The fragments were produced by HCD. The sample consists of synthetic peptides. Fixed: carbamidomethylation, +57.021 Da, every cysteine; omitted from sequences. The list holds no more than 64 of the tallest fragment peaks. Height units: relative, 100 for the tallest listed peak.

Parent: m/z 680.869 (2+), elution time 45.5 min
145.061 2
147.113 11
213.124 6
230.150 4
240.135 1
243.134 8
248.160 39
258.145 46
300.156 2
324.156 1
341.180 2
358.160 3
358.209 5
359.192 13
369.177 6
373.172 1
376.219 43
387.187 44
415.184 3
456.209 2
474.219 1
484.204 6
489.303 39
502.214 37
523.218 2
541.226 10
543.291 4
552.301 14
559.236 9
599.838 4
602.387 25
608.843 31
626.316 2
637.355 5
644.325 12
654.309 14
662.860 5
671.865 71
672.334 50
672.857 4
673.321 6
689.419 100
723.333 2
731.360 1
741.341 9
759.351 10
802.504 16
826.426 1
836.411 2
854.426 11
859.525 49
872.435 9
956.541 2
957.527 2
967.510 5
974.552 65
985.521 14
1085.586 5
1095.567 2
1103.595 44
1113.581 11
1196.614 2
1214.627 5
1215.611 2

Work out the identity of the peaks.
145.061 = b2+ | 147.113 = y1+ | 230.150 = a3+ | 240.135 = b3-H2O+ | 243.134 = internal LE | 248.160 = y2+ | 258.145 = b3+ | 300.156 = internal GLE | 358.160 = internal LED | 358.209 = y3-H2O+ | 359.192 = y3-NH3+ | 369.177 = b4-H2O+ | 373.172 = internal DGLS | 376.219 = y3+ | 387.187 = b4+ | 415.184 = internal GLED | 474.219 = a5+ | 484.204 = b5-H2O+ | 489.303 = y4+ | 502.214 = b5+ | 541.226 = b6-H2O+ | 543.291 = y10-H2O++ | 552.301 = y10++ | 559.236 = b6+ | 599.838 = y11-H2O++ | 602.387 = y5+ | 608.843 = y11++ | 637.355 = y12++ | 654.309 = b7-H2O+ | 671.865 = prec-H2O++ | 689.419 = y6+ | 731.360 = a8+ | 741.341 = b8-H2O+ | 759.351 = b8+ | 802.504 = y7+ | 854.426 = b9-H2O+ | 859.525 = y8+ | 872.435 = b9+ | 956.541 = y9-H2O+ | 957.527 = y9-NH3+ | 967.510 = b10-H2O+ | 974.552 = y9+ | 985.521 = b10+ | 1085.586 = y10-H2O+ | 1095.567 = b11-H2O+ | 1103.595 = y10+ | 1113.581 = b11+ | 1196.614 = b12-H2O+ | 1214.627 = b12+

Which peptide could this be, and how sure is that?
  SGLEDGLSLLQTK [99%]